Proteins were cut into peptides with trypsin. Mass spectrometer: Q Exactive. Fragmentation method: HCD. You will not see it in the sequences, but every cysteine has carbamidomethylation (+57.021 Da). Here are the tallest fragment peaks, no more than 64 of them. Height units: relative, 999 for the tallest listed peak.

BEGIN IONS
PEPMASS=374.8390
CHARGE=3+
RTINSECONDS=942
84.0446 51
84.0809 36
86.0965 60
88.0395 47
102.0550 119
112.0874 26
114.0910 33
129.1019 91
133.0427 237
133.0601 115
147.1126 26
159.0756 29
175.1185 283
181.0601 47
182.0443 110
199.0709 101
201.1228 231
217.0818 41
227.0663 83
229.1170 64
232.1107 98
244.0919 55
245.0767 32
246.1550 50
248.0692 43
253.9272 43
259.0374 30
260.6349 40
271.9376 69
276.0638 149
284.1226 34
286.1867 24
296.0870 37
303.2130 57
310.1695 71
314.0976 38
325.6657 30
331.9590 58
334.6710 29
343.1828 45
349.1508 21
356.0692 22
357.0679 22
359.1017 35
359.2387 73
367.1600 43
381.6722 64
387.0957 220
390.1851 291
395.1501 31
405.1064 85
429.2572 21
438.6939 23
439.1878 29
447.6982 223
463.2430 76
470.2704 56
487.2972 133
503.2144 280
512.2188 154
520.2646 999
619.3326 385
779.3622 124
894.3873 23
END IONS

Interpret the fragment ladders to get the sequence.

Taking the precursor at m/z 374.8390 with its charge of 3+, we get a neutral mass of 1121.495 Da.

y fragments, read from the C-terminus, starting with one water and one proton (19.018):
y1 175.1185: +156.1007 = R
y2 303.2130: +128.0945 = K
y3 463.2430: +160.0300 = C(+57.02)
y4 520.2646: +57.0216 = G
y5 619.3326: +99.0680 = V
y6 779.3622: +160.0296 = C(+57.02)
y7 894.3873: +115.0251 = D
Beyond the last y ion, up to the whole peptide (MH+): 228.12 = tentatively D + L/I, or E + V, order unknown

The steps fix [gap 228.12]DCVGCKR, where a mass stands for residues that they leave open.

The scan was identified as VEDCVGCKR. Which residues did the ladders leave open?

The gap of 228.12 is VE, calculated 228.111.
The whole peptide comes to 1121.496 Da, against 1121.495 measured.

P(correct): 99%
Matched peaks: 520.26 [y4], 619.33 [y5], 390.19 [y6²⁺], 175.12 [y1], 503.21 [y8-H2O²⁺], 133.04 [imm C(cam)], 201.12 [a2], 447.70 [y7²⁺], 387.10 [int. EDC-H2O], 512.22 [y8²⁺], 276.06 [int. DC], 779.36 [y6], 102.06 [imm E], 405.11 [int. EDC], 227.07 [int. ED-H2O], 463.24 [y3], 310.17 [y5²⁺], 229.12 [b2], 381.67 [y6-NH3²⁺], 303.21 [y2], 84.04 [imm E-H2O], 88.04 [imm D], 248.07 [int. DC-CO], 217.08 [int. ED-CO], 260.63 [y4²⁺], 84.08 [imm K-NH3], 245.08 [int. ED], 439.19 [y7-NH3²⁺], 112.09 [imm R-NH3], 286.19 [y2-NH3], 894.39 [y7], 438.69 [y7-H2O²⁺]